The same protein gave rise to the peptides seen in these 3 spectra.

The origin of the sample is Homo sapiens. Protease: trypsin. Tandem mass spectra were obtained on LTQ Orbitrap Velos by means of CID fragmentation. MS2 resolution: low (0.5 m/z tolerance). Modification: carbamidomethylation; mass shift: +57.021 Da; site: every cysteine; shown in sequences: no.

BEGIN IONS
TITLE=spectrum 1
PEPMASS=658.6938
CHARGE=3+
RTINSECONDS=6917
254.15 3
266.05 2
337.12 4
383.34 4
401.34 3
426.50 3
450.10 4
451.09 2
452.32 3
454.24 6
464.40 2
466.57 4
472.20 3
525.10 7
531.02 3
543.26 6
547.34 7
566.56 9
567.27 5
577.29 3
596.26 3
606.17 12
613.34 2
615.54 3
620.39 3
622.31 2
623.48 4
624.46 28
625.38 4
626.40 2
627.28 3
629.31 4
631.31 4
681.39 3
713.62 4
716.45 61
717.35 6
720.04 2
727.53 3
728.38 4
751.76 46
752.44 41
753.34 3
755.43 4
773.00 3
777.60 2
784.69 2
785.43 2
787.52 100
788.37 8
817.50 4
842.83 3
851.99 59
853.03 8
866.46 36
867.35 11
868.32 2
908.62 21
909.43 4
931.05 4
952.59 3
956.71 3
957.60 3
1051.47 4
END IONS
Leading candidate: ASLEAAIADAEQR(+10.01)GELAIK(+8.01), 0.99
Annotated peaks: {"254.15": "b3-H2O", "401.34": "b4", "452.32": "y4", "454.24": "b5-H2O", "472.20": "b5", "543.26": "b6", "566.56": "y10^2+", "606.17": "y17^3+", "620.39": "y6-H2O", "624.46": "y11^2+", "716.45": "y13^2+", "727.53": "b8", "751.76": "y14^2+", "787.52": "y15^2+", "851.99": "y16^2+", "908.62": "y17^2+"}

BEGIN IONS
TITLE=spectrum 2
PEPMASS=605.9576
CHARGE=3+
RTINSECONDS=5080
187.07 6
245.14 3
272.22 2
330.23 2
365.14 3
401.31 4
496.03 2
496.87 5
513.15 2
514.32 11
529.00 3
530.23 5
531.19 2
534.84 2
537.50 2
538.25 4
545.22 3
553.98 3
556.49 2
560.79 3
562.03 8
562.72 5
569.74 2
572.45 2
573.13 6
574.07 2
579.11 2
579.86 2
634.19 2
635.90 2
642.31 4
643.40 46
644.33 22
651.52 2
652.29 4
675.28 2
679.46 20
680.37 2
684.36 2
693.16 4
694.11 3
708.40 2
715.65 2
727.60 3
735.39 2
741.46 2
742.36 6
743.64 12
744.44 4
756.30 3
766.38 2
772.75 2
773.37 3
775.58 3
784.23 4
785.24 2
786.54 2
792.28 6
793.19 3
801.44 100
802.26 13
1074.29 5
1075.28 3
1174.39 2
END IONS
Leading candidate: DVDEAYMNK(+8.01)VELESR(+10.01), 0.99
Annotated peaks: {"187.07": "a2", "272.22": "y2", "330.23": "b3", "401.31": "y3", "496.87": "y8^2+", "514.32": "y4", "530.23": "b5", "531.19": "b5 isotope", "643.40": "y5", "644.33": "y5 isotope", "679.46": "y11^2+", "693.16": "b6", "708.40": "b12^2+", "742.36": "y6", "743.64": "y12^2+", "801.44": "y13^2+"}

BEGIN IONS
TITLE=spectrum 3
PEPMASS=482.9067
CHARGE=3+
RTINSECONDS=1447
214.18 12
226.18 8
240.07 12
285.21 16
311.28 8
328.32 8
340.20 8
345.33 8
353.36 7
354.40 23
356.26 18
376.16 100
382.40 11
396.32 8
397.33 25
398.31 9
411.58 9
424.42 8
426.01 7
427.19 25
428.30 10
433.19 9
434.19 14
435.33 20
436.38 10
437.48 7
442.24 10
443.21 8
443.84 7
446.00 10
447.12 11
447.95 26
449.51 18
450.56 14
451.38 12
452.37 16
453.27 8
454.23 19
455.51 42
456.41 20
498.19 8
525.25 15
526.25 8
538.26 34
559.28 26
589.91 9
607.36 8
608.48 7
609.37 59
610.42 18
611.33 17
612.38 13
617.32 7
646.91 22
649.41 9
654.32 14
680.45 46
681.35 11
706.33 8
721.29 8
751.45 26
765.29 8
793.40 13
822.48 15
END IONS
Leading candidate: SR(+10.01)AEAESM(+15.99)YQIK(+8.01), 0.99
Annotated peaks: {"226.18": "a2", "396.32": "y3", "397.33": "y6^2+", "454.23": "b4", "525.25": "b5", "559.28": "y4", "646.91": "b11^2+", "654.32": "b6", "680.45": "y11^2+", "706.33": "y5", "793.40": "y6"}

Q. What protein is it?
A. Keratin, type II cytoskeletal 8 (KRT8, P05787).

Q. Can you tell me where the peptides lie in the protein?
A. DVDEAYMNKVELESR (199-213), SRAEAESMYQIK (274-285), ASLEAAIADAEQRGELAIK (329-347).

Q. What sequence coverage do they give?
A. Of 483 residues, they cover 46 (10%).